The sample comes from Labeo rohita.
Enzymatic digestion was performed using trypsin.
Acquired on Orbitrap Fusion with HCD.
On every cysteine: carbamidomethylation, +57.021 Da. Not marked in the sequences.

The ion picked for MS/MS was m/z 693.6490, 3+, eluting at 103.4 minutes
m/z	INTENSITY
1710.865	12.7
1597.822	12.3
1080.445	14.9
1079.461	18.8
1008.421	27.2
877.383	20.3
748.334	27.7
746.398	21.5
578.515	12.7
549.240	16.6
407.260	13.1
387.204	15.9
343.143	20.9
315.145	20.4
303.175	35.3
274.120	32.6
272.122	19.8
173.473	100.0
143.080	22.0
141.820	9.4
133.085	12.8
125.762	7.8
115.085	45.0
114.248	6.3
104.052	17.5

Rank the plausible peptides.
[+43.0058]-VMLENLQEAMEAQMDQR
Certainty: 0.85
Next best: anything else (0.15)

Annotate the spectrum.
104.052 → imm. M
115.085 → a1+
143.080 → b1+
274.120 → b2+
303.175 → y2+
387.204 → b3+
549.240 → y4+
748.334 → y6+
877.383 → y7+
1008.421 → y8+
1079.461 → y9+

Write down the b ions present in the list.
b1, b2 and b3.